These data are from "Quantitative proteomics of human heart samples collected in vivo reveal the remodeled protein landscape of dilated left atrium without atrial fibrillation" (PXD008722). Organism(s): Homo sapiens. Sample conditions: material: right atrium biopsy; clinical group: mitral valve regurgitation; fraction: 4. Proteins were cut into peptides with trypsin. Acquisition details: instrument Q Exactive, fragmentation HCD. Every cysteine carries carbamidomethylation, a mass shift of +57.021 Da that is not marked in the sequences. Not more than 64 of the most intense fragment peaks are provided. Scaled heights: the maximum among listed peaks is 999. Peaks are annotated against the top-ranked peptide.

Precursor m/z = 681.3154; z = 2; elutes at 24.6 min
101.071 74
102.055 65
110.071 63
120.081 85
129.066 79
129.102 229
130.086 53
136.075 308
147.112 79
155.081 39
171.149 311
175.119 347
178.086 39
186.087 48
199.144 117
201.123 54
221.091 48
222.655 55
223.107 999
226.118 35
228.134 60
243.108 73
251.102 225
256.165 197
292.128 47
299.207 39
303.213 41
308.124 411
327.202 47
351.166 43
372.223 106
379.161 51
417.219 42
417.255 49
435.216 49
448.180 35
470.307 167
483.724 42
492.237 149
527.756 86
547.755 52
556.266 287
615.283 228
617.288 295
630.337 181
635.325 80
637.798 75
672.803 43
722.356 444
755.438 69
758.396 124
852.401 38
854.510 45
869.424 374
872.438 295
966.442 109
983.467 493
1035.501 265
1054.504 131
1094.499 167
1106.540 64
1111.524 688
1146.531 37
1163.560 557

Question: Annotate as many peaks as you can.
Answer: 175.119 [y1 +R] | 303.213 [y2 +K] | 417.255 [y3 +N] | 635.325 [y4 +W[Dioxidation]] | 722.356 [y5 +S] | 869.424 [y6 +F] | 435.216 [y6²⁺] | 983.467 [y7 +N] | 492.237 [y7²⁺] | 1054.504 [y8 +A] | 527.756 [y8²⁺] | 1111.524 [y9 +G] | 556.266 [y9²⁺] | 637.798 [y10²⁺ +Y] | 251.102 [b2 +SY] | 308.124 [b3 +G] | 379.161 [b4 +A] | 852.401 [y6-NH3] | 966.442 [y7-NH3] | 483.724 [y7-NH3²⁺] | 1094.499 [y9-NH3] | 547.755 [y9-NH3²⁺] | 223.107 [a2] | 351.166 [a4] | 672.803 [precursor-NH3²⁺] | 101.071 [internal-GA-CO] | 129.066 [internal-GA] | 186.087 [internal-AN] | 221.091 [internal-YG] | 243.108 [internal-GAN] | 292.128 [internal-YGA] | 120.081 [immonium F] | 136.075 [immonium Y]

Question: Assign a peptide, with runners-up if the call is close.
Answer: SYGANFSW[Dioxidation]NKR
Confidence in the match: strong, 90%
Competing matches: -

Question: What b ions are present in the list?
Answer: b2, b3 and b4.

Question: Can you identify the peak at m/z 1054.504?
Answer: The peak at m/z 1054.504 is y8: the last 8 residues (ANFSWNKR), charge 1+.

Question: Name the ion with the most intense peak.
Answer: m/z 223.107 = a2; the first 2 residues (SY), charge 1+, minus CO.